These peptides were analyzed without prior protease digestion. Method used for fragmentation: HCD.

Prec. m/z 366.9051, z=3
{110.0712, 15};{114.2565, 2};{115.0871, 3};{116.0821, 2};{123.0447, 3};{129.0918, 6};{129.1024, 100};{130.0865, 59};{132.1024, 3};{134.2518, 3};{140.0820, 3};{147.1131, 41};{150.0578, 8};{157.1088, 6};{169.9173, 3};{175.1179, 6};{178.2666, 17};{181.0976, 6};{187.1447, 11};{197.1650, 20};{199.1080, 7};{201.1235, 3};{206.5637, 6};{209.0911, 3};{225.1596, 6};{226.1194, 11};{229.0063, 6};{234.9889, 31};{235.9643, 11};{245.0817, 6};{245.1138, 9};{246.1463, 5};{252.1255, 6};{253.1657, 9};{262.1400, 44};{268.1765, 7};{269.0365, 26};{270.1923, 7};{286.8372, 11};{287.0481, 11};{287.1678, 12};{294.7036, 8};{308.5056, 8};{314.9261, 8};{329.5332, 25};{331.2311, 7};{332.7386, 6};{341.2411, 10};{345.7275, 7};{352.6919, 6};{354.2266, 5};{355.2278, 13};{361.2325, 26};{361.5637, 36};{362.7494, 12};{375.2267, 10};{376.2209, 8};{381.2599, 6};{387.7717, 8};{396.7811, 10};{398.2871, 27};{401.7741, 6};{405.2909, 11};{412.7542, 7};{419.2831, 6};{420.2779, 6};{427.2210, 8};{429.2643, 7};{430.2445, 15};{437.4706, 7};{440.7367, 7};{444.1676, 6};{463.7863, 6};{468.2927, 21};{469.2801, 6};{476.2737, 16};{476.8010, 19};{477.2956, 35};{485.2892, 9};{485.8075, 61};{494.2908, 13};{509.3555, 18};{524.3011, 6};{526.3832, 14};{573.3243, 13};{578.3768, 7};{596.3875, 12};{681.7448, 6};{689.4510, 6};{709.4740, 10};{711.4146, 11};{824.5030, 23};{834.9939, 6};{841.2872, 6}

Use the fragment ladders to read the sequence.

Given a precursor m/z of 366.9051 and a charge of 3+, the neutral mass equals 1097.693 Da.

From a start of water plus a proton (19.018), the y ions read from the C-terminal end:
y1 147.1131: +128.0953 = K
y2 262.1400: +115.0269 = D
y3 375.2267: +113.0867 = L/I
y4 476.2737: +101.0470 = T
y5 573.3243: +97.0506 = P
The last y ion falls 525.38 short of MH+, which corresponds to a stretch of undetermined residues

b ions read from the N-terminal end; the starting point is a proton (1.007):
b 398.2871: +397.2798 = a stretch of undetermined residues
b 526.3832: +128.0961 = K

These steps get as far as [397.2798 Da]KPTLDK, leaving the gaps open. L stands for leucine or isoleucine, which have the same mass.

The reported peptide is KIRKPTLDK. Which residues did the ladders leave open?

- KIR: calculated 397.280, observed 397.2798
Whole peptide: calculated 1097.692 Da, measured 1097.693.

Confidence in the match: 0.99
Peak identities: 147.1131 -> y1; 262.1400 -> y2; 375.2267 -> y3; 476.2737 -> y4; 573.3243 -> y5; 287.1678 -> y5(2+); 429.2643 -> y7(2+); 485.8075 -> y8(2+); 398.2871 -> b3; 526.3832 -> b4; 362.7494 -> b6(2+); 419.2831 -> b7(2+); 476.8010 -> b8(2+); 129.1024 -> y1-18; 130.0865 -> y1-17; 245.1138 -> y2-17; 477.2956 -> y8-17(2+); 225.1596 -> b2-17; 381.2599 -> b3-17; 509.3555 -> b4-17; 468.2927 -> b8-17(2+); 361.2325 -> parent-17(3+); 427.2210 -> internal PTLD